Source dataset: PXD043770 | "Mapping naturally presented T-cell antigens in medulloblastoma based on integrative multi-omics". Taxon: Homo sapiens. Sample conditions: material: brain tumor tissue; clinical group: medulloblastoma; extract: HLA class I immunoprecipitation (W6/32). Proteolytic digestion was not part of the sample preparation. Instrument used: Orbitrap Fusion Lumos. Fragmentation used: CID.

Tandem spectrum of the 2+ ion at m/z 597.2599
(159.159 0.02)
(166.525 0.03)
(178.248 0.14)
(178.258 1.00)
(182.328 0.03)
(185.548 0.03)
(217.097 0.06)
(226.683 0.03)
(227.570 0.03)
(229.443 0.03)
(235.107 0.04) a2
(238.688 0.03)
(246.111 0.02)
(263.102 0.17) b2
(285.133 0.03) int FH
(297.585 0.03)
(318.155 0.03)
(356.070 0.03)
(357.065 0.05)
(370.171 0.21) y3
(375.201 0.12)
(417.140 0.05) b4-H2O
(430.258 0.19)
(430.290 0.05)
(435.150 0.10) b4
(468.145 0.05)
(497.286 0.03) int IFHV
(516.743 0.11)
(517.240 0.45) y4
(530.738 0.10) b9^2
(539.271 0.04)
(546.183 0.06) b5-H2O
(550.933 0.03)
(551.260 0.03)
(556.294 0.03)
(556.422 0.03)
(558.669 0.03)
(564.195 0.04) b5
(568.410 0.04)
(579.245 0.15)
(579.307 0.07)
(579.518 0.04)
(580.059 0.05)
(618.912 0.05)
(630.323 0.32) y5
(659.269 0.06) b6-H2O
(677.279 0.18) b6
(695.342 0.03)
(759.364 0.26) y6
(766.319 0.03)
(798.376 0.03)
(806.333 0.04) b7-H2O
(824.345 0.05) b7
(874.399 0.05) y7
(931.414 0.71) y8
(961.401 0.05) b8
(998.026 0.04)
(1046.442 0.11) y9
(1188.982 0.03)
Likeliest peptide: FDGDEIFHVD (prob. 99%)
Elemental formula: C54H72N12O19 | Calculated monoisotopic mass: 1192.5037 Da | Intensity explained: 52% | Bonds covered: 9 of 9 | Precursor neutral mass: 1192.505 Da | Stretches of unproven order: none